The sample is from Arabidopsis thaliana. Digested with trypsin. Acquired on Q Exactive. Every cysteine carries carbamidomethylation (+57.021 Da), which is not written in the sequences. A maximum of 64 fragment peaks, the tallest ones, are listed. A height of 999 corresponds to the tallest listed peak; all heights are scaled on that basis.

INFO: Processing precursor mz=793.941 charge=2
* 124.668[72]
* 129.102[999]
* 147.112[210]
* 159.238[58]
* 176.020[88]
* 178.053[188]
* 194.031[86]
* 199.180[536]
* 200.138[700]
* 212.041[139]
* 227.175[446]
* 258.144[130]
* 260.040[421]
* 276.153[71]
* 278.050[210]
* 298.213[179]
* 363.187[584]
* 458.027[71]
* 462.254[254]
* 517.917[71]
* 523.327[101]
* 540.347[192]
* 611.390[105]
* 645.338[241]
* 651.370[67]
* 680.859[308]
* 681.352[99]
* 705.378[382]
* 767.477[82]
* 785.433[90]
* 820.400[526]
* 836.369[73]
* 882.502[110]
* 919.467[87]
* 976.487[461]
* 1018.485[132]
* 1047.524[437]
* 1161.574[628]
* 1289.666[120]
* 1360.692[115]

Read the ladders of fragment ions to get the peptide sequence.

Precursor m/z = 793.941, charge = 2+, neutral mass = 1585.867 Da.

The y ladder begins at 19.018 (water plus a proton) and is read from the C-terminus:
y1 147.112: +128.094 = K
y2 276.153: +129.041 = E
y3 363.187: +87.034 = S
y4 462.254: +99.067 = V
y(n) 705.378: +243.124 = possibly D + K, or R + S (order not shown)
y(n) 820.400: +115.022 = possibly D
y(n) 919.467: +99.067 = V
y(n) 976.487: +57.020 = G
y(n) 1047.524: +71.037 = A
y(n) 1161.574: +114.050 = N
y(n) 1289.666: +128.092 = K
y(n) 1360.692: +71.026 = A
MH+ exceeds the last y ion by 226.18, corresponding to possibly L/I + L/I

In the b series, reading runs from the N-terminus and begins at a proton (1.007):
b2 227.175: +226.168 = possibly L/I + L/I
b3 298.213: +71.038 = A
b5 540.347: +242.134 = possibly E + L/I, or K + N (order not shown)
b6 611.390: +71.043 = A
b(n) 767.477: +156.087 = possibly R, or G + V (order not shown)
b(n) 882.502: +115.025 = possibly D

Partial sequence: [226.168 Da]AKNAGV[115.025 Da][243.124 Da]VSEK.

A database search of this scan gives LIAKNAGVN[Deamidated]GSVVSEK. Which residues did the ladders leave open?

LI weighs 226.168, for the gap of 226.168.
N[Deamidated] weighs 115.027, for the gap of 115.025.
GSV weighs 243.122, for the gap of 243.124.
Its calculated mass is 1585.868 Da, and the precursor gives 1585.867.

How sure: confident, 99%
What each peak is: y1 147.11; y2 276.15; y3 363.19; y4 462.25; y7 705.38; y8 820.40; y9 919.47; y10 976.49; y11 1047.52; y12 1161.57; y13 1289.67; y13++ 645.34; y14 1360.69; y14++ 680.86; b2 227.18; b3 298.21; b5 540.35; b6 611.39; b8 767.48; b9 882.50; y1-H2O 129.10; y2-H2O 258.14; b5-NH3 523.33; b7-NH3 651.37; a2 199.18; prec-NH3++ 785.43; internal AK 200.14